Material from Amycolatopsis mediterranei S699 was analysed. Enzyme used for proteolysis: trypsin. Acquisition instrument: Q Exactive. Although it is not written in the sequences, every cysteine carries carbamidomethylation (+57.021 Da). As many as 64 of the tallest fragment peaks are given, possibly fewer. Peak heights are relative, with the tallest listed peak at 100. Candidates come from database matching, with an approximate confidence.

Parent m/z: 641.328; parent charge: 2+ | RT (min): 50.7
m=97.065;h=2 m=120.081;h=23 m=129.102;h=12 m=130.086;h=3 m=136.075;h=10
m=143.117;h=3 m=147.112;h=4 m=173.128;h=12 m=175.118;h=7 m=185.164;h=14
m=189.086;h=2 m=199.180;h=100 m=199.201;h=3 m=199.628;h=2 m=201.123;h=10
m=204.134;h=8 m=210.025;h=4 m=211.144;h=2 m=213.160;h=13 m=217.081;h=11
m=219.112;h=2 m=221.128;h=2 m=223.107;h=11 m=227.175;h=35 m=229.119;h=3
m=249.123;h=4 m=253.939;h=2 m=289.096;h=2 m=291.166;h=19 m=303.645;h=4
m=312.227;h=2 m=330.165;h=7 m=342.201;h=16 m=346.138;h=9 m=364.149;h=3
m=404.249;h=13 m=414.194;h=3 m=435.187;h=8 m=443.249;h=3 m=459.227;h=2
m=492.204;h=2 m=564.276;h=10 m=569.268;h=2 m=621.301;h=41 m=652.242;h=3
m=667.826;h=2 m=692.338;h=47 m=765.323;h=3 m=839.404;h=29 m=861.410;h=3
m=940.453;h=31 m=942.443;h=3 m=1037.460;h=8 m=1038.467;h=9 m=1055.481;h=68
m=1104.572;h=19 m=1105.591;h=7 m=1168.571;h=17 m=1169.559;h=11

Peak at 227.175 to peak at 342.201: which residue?
Measured gap 115.026 versus residue mass 115.027: a match to aspartate (D).

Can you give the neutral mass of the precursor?
1280.641 Da, obtained as 2 × (m/z − 1.00728).

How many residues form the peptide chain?
Residue count: 12.

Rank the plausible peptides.
ILDTFAGCLSGK (prob. 99%)

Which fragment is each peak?
Imm-F at 120.08; y1-H2O at 129.10; y1-NH3 at 130.09; y1 at 147.11; internal-LS-CO at 173.13; internal-DT-CO at 189.09; a2 at 199.18; internal-LS at 201.12; y2 at 204.13; internal-DT at 217.08; internal-FA at 219.11; internal-TF-CO at 221.13; b2 at 227.18; internal-LD at 229.12; internal-TF at 249.12; internal-AGC at 289.10; y3 at 291.17; internal-LDT at 330.17; b3 at 342.20; internal-DTF-H2O at 346.14; internal-DTF at 364.15; y4 at 404.25; internal-DTFA at 435.19; b4 at 443.25; y5 at 564.28; y6 at 621.30; y7 at 692.34; y8 at 839.40; y9 at 940.45; y10-H2O at 1037.46; y10-H2O isotope at 1038.47; y10 at 1055.48; y11 at 1168.57

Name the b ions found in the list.
b2, b3 and b4.